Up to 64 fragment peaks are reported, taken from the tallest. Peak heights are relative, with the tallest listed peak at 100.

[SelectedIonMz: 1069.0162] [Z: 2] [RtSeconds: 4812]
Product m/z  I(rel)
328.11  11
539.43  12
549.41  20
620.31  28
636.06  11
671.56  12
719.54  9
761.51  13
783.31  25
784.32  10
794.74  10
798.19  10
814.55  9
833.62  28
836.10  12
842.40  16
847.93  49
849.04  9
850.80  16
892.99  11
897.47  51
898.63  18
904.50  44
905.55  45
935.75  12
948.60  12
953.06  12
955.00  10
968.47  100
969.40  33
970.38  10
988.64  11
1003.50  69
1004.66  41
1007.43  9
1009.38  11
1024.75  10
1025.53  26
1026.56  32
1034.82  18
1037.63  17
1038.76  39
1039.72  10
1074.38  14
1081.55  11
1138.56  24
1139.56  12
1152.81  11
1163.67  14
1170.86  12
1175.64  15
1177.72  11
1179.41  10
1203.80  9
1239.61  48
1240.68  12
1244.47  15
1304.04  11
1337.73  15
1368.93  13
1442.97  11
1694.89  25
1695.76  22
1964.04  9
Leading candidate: ITIDPDDQTAVANYAQVM[Oxidation]R 99%
Precursor mass error: +1.0 ppm | Share of listed intensity explained: 48% | Residues the ladder does not order: I1-I3, P5-Q8, A10-V11, Q16-R19
Matched peaks: 328.11 b3, 549.41 y4, 620.31 y5, 783.31 y6, 784.32 y6 M+1, 847.93 y15(2+), 897.47 y7, 898.63 y7 M+1, 905.55 y16(2+), 953.06 y17-18(2+), 968.47 y8, 969.40 y8 M+1, 1003.50 y18-18(2+), 1138.56 y10, 1139.56 y10 M+1, 1239.61 y11, 1337.73 b13-17, 1694.89 y15, 1695.76 y15 M+1

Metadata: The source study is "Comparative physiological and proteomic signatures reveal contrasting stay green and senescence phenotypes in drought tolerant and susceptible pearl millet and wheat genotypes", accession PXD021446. The study's record names Triticum aestivum and [Pennisetum] glaucum subsp. monodii. Comparative physiological and proteomic study of drought stress responses in drought-tolerant and susceptible genotypes of pearl millet (843-22B, ICTP8203) and wheat (White Fife, TRI 5630). Roots, leaves and seeds were collected from well-watered control and drought-stressed plants with four biological replicates per condition to define stay-green and senescence proteome signatures. The sample: extract: total protein, SDS-PAGE pre-fractionated, in-gel tryptic digest. The protease used was trypsin. The fragmentation method was CID, and the measurements were made on LTQ Orbitrap Elite. Expect fragment mass errors of up to 0.5 m/z.